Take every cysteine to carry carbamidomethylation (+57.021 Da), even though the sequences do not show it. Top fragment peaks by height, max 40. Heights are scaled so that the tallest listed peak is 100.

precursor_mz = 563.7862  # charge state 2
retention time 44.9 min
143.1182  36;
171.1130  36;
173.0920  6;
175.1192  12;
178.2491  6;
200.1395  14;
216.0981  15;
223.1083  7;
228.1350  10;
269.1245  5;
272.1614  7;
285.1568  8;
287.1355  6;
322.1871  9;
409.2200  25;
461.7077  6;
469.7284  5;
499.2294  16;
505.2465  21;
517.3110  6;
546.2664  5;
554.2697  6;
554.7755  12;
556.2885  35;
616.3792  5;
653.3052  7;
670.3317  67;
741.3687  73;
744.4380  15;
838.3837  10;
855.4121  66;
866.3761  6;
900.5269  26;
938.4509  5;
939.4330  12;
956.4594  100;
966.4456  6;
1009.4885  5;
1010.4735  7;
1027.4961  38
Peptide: VATNANFSFR, almost certain
Molecular formula: C50H75N15O15 | Calculated mass: 1125.5567 Da | Explained intensity: 81% | Bond coverage: 9 of 9 | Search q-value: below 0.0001 | Neutral mass: 1125.558 Da | Order not fixed by the main ion series: none
Assignments: 956.4594 y8; 741.3687 y6; 670.3317 y5; 855.4121 y7; 1027.4961 y9; 171.1130 b2; 143.1182 a2; 556.2885 y4; 409.2200 y3; 505.2465 y9-H2O^2; 216.0981 TN internal; 939.4330 y8-NH3; 554.7755 prec-H2O^2; 175.1192 y1; 838.3837 y7-NH3; 322.1871 y2; 272.1614 b3; 1010.4735 y9-NH3; 653.3052 y5-NH3; 287.1355 ATN internal; 173.0920 AT internal; 469.7284 y8-H2O^2; 269.1245 ATN-H2O internal; 938.4509 y8-H2O; 1009.4885 y9-H2O
Looks chimeric with: NLGVQVTIQR/2 at m/z 564.33, with 228.1350 b2; 285.1568 b3; 517.3110 y4; 616.3792 y5; 744.4380 y6; 900.5269 y8

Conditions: Sample source (organism): Moorella thermoacetica ATCC 39073. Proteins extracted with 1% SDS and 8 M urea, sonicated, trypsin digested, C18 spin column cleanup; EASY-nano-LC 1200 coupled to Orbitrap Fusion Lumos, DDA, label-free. The sample: strain: ATCC 39073. Protein cleavage by trypsin. The fragmentation method was HCD, and the measurements were made on Orbitrap Fusion Lumos.